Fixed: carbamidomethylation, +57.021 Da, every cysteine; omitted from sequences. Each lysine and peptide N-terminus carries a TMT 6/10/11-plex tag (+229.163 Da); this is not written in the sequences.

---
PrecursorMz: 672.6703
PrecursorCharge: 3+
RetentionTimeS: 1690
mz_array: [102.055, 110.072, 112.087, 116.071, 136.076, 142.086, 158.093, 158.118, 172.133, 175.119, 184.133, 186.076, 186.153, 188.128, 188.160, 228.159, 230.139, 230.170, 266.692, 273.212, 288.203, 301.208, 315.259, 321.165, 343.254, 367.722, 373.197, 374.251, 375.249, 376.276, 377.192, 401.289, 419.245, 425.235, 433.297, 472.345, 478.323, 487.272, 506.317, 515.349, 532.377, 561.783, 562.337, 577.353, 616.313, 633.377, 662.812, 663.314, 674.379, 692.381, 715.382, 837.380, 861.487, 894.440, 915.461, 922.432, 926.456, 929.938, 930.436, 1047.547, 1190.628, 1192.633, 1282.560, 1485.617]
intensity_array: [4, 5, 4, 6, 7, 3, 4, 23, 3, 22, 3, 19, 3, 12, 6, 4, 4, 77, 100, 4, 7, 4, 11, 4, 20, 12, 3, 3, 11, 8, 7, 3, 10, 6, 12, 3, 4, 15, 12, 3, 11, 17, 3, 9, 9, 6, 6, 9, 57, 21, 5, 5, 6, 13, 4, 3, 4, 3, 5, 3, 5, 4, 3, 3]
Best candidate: LYADSDSGEDSDKR
P(correct): 99%
Calculated monoisotopic mass: 2014.9849 Da
Mass error: +2.1 ppm
Bonds covered: 9 of 13
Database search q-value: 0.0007
Source protein: Kinesin-like protein KIF1C (Kif1c, O35071)
Protein positions: 670-683
Neutral mass: 2014.989 Da
Peaks accounted for:
m/z 102.055: immonium E
m/z 112.087: immonium R-NH3
m/z 136.076: immonium Y
m/z 158.093: y1-NH3
m/z 175.119: y1
m/z 230.170: tag ion
m/z 266.692: y2 2+
m/z 315.259: a1
m/z 343.254: b1
m/z 367.722: y4 2+
m/z 425.235: y5 2+
m/z 478.323: a2
m/z 506.317: b2
m/z 515.349: y2-NH3
m/z 532.377: y2
m/z 561.783: y8 2+
m/z 577.353: b3
m/z 662.812: y10 2+
m/z 663.314: y10 2+ isotope
m/z 692.381: b4
m/z 837.380: y13 2+
m/z 894.440: b6
m/z 1282.560: b10

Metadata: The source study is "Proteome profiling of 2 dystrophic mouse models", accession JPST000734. Sample organism: Mus musculus. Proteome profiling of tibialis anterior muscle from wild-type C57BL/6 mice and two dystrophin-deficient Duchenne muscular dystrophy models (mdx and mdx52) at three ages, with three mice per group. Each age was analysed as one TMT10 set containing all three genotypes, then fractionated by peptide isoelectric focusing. Sample details: strain: C57BL/6 background; material: tibialis anterior muscle; health: mixed: healthy and Duchenne muscular dystrophy models; time: 16 weeks of age; multiplexed genotypes: wild type, mdx, mdx52 (3 mice each); fraction: IEF fraction 17. Digest: trypsin. The fragmentation method was HCD, and the measurements were made on Q Exactive.